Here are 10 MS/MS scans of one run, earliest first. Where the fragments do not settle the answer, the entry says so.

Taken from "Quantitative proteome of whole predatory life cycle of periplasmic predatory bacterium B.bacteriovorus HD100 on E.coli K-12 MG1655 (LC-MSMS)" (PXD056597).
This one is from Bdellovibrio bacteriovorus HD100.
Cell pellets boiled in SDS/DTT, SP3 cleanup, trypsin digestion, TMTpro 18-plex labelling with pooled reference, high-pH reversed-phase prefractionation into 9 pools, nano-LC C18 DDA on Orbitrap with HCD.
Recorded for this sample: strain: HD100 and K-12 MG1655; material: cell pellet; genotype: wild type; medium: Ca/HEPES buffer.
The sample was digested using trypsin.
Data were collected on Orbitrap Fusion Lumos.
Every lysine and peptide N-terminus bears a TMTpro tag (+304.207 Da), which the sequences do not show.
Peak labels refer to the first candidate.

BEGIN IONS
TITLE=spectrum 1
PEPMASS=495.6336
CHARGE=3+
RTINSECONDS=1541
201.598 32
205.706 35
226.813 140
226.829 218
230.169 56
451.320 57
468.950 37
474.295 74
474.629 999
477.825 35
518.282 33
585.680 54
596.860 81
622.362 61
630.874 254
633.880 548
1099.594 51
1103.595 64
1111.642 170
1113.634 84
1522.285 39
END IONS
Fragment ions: -
Hits: no confident match

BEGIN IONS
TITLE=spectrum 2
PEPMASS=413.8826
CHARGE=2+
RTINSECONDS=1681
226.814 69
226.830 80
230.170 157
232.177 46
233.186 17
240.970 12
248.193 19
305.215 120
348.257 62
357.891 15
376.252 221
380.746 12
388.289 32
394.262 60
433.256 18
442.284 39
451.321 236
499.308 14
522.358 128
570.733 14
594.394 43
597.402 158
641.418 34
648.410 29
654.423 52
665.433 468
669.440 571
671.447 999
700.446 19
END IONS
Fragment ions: -
Hits: not identified

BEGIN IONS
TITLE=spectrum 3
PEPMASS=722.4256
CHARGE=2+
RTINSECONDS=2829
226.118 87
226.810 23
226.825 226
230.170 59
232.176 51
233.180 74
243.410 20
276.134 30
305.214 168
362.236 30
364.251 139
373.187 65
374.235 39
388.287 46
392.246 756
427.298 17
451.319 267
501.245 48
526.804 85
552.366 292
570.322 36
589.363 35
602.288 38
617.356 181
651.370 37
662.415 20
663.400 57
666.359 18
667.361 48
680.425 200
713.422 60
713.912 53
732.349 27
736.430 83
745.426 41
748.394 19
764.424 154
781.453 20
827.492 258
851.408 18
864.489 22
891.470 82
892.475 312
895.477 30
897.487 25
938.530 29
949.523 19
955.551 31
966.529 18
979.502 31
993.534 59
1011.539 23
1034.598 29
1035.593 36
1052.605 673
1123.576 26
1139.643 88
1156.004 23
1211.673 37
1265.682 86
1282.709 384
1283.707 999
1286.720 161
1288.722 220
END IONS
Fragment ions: 226.118 (internal PQ), 276.134 (internal QF), 305.214 (intact tag), 364.251 (a1), 373.187 (internal PQF), 392.246 (b1), 451.319 (y1), 501.245 (internal PQFQ), 526.804 (y6++), 552.366 (y2), 589.363 (a3), 602.288 (internal PQFQT), 617.356 (b3), 662.415 (y3-H2O), 663.400 (y3-NH3), 680.425 (y3), 713.422 (prec-H2O++), 713.912 (prec-NH3++), 736.430 (a4), 764.424 (b4), 827.492 (y4), 864.489 (a5), 892.475 (b5), 938.530 (y5-NH3), 955.551 (y5), 993.534 (b6), 1034.598 (y6-H2O), 1035.593 (y6-H2O iso1), 1052.605 (y6)
Hits:
#1 SPQFQTK, 95%

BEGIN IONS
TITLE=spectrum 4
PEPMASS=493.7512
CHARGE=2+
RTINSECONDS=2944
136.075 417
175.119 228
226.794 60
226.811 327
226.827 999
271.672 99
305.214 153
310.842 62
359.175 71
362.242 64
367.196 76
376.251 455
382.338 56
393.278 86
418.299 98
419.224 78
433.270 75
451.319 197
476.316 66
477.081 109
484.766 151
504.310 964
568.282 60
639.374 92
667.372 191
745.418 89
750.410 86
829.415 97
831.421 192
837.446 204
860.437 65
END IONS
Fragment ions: -
Hits: not identified

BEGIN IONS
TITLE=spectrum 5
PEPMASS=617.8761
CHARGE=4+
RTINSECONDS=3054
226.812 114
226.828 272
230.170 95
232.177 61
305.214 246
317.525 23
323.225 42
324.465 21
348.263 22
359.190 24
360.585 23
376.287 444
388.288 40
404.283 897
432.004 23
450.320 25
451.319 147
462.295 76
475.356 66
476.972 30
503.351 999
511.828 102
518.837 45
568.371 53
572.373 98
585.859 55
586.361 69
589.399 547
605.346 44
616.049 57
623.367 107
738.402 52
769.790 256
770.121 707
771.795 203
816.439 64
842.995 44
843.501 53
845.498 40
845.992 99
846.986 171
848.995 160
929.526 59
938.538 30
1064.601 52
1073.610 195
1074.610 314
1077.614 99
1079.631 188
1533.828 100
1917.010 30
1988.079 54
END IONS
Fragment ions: 305.214 (intact tag), 451.319 (y1), 462.295 (b3++), 511.828 (b4++), 568.371 (b5++), 585.859 (y5++), 586.361 (y5++ iso1), 616.049 (b8+++), 623.367 (y3), 738.402 (y4)
Hits:
#1 KGEVIYKDGDK, 90%

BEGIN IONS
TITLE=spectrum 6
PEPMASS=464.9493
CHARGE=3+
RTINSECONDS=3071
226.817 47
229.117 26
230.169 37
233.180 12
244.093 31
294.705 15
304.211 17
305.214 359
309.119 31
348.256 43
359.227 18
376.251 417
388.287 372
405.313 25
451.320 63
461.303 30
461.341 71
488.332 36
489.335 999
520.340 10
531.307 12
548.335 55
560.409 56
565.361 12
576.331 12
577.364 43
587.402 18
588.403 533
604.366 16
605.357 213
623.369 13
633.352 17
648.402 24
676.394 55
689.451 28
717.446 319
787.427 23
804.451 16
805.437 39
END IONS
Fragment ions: -
Hits: no reliable match

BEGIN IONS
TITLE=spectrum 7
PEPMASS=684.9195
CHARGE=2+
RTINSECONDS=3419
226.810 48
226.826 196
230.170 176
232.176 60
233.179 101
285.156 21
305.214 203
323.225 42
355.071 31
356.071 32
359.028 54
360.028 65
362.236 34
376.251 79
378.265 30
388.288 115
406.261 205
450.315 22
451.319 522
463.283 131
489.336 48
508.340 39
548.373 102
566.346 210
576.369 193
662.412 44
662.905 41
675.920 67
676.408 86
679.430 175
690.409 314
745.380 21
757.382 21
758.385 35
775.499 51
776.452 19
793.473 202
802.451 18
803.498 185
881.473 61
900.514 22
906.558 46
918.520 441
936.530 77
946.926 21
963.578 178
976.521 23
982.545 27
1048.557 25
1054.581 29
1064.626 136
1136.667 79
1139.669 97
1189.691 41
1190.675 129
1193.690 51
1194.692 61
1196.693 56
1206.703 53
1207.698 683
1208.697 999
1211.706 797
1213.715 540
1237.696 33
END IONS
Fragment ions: 285.156 (internal GLN), 305.214 (intact tag), 378.265 (a1), 406.261 (b1), 451.319 (y1), 463.283 (b2), 548.373 (a3), 566.346 (y2), 576.369 (b3), 662.412 (a4), 675.920 (prec-H2O++), 676.408 (prec-NH3++), 679.430 (y3), 690.409 (b4), 775.499 (a5), 776.452 (y4-NH3), 793.473 (y4), 803.498 (b5), 900.514 (b6-H2O), 906.558 (y5), 918.520 (b6), 963.578 (y6)
Hits:
#1 TGLNLDK, 95%

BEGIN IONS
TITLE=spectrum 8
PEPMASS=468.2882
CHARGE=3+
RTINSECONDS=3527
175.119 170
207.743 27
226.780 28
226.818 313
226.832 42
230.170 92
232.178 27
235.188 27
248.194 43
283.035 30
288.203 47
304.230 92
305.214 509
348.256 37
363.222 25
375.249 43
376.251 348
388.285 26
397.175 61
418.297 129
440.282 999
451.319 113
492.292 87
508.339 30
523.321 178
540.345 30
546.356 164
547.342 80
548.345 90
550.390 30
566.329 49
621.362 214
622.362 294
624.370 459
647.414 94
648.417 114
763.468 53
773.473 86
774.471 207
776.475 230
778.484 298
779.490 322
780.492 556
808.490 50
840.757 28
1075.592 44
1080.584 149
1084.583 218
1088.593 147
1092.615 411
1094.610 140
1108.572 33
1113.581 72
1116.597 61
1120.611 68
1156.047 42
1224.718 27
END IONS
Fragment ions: -
Hits: none found

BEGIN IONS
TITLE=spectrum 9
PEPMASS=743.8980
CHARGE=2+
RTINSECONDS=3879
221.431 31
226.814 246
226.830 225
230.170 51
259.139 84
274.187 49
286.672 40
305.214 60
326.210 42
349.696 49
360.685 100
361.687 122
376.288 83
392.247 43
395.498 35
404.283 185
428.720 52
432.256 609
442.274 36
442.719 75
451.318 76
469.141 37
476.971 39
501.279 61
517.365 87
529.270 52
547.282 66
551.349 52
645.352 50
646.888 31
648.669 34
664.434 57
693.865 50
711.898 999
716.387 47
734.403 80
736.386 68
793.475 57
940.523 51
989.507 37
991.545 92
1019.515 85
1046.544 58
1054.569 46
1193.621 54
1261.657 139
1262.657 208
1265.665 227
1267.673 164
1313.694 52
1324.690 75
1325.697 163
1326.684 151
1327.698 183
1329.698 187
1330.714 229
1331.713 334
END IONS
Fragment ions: -
Hits: unassigned

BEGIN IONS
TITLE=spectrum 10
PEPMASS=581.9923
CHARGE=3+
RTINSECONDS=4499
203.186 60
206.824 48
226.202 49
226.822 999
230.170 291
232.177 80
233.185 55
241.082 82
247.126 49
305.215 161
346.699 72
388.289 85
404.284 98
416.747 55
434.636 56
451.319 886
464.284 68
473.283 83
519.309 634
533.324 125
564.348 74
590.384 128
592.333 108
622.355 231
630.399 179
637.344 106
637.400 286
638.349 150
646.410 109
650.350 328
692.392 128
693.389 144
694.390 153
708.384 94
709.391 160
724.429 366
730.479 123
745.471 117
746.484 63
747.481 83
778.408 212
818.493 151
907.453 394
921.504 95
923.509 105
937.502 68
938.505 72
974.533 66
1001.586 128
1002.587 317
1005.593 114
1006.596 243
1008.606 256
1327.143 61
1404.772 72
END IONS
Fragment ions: 305.215 (intact tag), 404.284 (b1), 451.319 (y1), 519.309 (b2), 622.355 (a3), 637.400 (y2), 650.350 (b3), 724.429 (y3), 778.408 (b4), 907.453 (b5)
Hits:
#1 VDMQEISWK, 99%